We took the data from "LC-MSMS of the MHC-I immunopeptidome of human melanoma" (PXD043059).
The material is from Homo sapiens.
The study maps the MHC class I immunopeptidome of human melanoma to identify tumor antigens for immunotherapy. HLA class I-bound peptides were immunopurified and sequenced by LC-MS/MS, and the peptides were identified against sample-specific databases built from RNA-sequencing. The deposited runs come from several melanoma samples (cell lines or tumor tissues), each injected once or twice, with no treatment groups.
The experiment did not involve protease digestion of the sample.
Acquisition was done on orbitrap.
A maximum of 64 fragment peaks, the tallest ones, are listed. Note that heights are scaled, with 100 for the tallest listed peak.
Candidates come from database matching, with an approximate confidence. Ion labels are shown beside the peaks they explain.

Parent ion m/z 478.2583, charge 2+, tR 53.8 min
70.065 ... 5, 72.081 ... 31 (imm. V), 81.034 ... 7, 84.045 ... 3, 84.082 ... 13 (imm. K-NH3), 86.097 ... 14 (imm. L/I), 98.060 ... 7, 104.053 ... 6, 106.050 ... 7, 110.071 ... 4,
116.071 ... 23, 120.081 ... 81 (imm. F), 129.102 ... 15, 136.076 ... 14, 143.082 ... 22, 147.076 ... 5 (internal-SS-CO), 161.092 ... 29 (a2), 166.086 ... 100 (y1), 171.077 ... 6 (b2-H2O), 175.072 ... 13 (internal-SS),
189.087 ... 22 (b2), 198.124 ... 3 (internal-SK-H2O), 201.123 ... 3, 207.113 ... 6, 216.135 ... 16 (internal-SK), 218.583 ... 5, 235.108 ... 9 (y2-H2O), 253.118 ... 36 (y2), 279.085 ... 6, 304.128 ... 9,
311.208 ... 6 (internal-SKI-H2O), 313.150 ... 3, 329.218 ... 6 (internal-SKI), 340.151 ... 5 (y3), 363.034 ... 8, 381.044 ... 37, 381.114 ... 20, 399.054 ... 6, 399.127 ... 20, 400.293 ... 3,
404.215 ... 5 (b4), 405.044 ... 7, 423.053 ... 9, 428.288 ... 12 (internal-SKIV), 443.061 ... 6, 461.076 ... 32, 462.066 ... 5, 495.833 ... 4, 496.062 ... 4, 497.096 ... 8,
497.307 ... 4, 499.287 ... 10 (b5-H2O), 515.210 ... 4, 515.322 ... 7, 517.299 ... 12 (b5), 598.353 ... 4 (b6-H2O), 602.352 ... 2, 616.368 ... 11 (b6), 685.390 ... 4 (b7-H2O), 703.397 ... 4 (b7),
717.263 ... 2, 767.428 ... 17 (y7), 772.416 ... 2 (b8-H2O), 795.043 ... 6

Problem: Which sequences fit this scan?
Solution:
  STSKIVSSF, 0.99

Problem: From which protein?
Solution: WD repeat-containing protein 37 (WDR37, Q9Y2I8), residues 129 to 137.